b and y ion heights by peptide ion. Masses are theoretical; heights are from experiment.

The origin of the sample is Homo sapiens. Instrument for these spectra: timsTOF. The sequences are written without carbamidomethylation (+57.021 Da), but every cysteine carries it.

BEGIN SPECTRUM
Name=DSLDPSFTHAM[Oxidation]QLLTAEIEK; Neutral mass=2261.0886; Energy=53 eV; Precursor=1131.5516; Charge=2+
moz: 276.155 ab: 94 id: y2, moz: 389.239 ab: 76 id: y3, moz: 431.177 ab: 100 id: b4
moz: 589.319 ab: 78 id: y5, moz: 690.367 ab: 53 id: y6, moz: 762.330 ab: 14 id: b7
moz: 803.451 ab: 50 id: y7, moz: 863.378 ab: 64 id: b8, moz: 1346.568 ab: 53 id: b12
END SPECTRUM

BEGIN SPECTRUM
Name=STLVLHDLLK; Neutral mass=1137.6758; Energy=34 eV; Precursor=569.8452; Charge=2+
moz: 302.171 ab: 33 id: b3, moz: 373.281 ab: 61 id: y3, moz: 401.239 ab: 57 id: b4
moz: 488.308 ab: 40 id: y4, moz: 625.367 ab: 89 id: y5, moz: 738.451 ab: 31 id: y6
moz: 766.409 ab: 100 id: b7, moz: 837.519 ab: 80 id: y7, moz: 879.493 ab: 38 id: b8
moz: 950.603 ab: 11 id: y8, moz: 992.578 ab: 38 id: b9
END SPECTRUM

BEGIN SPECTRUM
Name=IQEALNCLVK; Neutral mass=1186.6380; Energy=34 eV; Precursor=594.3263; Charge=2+
moz: 359.265 ab: 61 id: y3, moz: 442.230 ab: 35 id: b4, moz: 519.296 ab: 51 id: y4
moz: 633.339 ab: 62 id: y5, moz: 669.357 ab: 45 id: b6, moz: 746.423 ab: 100 id: y6
moz: 817.460 ab: 75 id: y7, moz: 946.503 ab: 65 id: y8, moz: 1074.561 ab: 27 id: y9
END SPECTRUM